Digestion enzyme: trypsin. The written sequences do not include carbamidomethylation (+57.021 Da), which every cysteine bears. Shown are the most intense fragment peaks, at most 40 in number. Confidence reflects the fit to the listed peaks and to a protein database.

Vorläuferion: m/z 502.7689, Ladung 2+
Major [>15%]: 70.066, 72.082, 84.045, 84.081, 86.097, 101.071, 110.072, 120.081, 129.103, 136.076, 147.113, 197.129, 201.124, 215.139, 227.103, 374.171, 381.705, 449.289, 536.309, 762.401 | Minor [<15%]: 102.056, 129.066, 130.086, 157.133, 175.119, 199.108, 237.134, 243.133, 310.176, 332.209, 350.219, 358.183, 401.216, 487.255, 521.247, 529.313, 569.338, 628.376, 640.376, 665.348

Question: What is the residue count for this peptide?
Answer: Peptide length = 8 residues.

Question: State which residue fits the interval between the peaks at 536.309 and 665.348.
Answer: Between the peaks lies a gap of 129.039, matching glutamate (E), for which the residue mass is 129.043.

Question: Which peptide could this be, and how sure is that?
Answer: EIPEFIEK
Posterior probability: 0.95
Alternatives: -

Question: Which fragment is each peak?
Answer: y1 at 147.113, y4 at 536.309, y5 at 665.348, y6 at 762.401, y6^2 at 381.705, b2 at 243.133, y1-18 at 129.103, y1-17 at 130.086, a1 at 102.056, a2 at 215.139, internal-PE-28 at 199.108, internal-PE at 227.103, internal-PEF at 374.171, internal-IPEF at 487.255, imm(P) at 70.066, imm(E-18) at 84.045, imm(K-17) at 84.081, imm(L/I) at 86.097, imm(F) at 120.081
Another precursor seems to contribute: RLDALAQIVKPER, 3+, precursor 503.64. Ions: y1 at 175.119, y3 at 401.216, y4 at 529.313, b5 at 569.338, y5 at 628.376, b6 at 640.376